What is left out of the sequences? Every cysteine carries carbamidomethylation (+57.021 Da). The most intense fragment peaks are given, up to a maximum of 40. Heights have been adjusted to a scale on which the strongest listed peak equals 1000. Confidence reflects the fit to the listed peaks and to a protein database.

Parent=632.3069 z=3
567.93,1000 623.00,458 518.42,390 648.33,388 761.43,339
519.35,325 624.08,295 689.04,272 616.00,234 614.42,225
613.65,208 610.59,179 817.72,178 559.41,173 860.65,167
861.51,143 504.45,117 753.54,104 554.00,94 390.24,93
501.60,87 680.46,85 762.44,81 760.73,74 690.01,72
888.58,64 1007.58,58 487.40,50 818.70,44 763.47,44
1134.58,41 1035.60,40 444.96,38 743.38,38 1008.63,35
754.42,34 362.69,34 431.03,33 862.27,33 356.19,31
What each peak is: b3 356.19; y3 390.24; y7 2+ 431.03; b7 2+ 444.96; y8 2+ 504.45; b8 2+ 518.42; b9 2+ 567.93; y5 648.33; b11 2+ 689.04; b12 2+ 753.54; y6 761.43; y6 13C 762.44; b13 2+ 817.72; y7 860.65; b7 888.58; y8 1007.58; y8 13C 1008.63; b8 1035.60; b9 1134.58
Best hit: RAQEQFQM[Oxidation]VLEEQSR (firm, 99%)
Modified residues: oxidation on M8 | Elemental formula: C78H127N25O28S | Precursor mass error: -0.8 ppm | Explained intensity: 54% | Cleavages seen: 8 of 14 | Observed mass: 1893.899 Da | Order taken from the database: R1-Q3, E4-Q7, S14-R15

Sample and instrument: organism=Populus tremula x Populus alba. The sample: strain: INRA 717-1B4; material: leaf; extract: chitin bead affinity pull-down, SDS-PAGE gel slice in-gel tryptic digest. Proteins were subjected to digestion with trypsin. Measurements were performed with LTQ Orbitrap Velos as the instrument. The fragment scans are low resolution (about ±0.5 m/z).